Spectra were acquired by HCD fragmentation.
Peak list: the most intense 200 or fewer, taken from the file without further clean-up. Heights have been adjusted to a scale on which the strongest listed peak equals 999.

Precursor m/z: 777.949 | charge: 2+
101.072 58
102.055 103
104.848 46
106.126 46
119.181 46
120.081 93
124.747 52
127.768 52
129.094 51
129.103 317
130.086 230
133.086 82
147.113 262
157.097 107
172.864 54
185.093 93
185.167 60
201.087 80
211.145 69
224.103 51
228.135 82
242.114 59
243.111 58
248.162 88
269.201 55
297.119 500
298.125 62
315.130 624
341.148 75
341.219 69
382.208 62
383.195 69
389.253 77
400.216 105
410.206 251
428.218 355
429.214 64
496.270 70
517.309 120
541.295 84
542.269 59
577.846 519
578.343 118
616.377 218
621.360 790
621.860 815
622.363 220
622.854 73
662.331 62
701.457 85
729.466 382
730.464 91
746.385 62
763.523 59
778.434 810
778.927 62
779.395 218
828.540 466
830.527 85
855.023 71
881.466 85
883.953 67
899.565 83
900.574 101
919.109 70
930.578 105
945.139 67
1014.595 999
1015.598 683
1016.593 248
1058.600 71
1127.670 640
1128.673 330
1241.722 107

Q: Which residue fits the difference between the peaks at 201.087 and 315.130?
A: Spacing 114.043 -> asparagine (N), residue mass 114.043.

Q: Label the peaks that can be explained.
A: 389.25 is y3 +RLT, 517.31 is y4 +Q, 616.38 is y5 +V, 729.47 is y6 +I, 828.54 is y7 +V, 899.57 is y8 +A, 1014.60 is y9 +N(deam), 1127.67 is y10 +L, 201.09 is b2 +EA, 315.13 is b3 +N, 428.22 is b4 +L, 541.30 is b5 +L, 297.12 is b3-H2O, 410.21 is b4-H2O, 102.06 is a1, 400.22 is a4, 228.14 is internal NL, 341.22 is internal NLL, 101.07 is imm. Q, 298.13 is b3-H2O iso1, 730.46 is y6 iso1, 1015.60 is y9 iso1, 1016.59 is y9 iso2, 1128.67 is y10 iso1

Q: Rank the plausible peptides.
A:
1. EANLLN(deam)AVIVQRLT: 99%

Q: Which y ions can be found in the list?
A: y3, y4, y5, y6, y7, y8, y9 and y10.

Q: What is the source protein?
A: NSFL1 cofactor p47 (NSFL1C, Q9UNZ2), residues 357 to 370.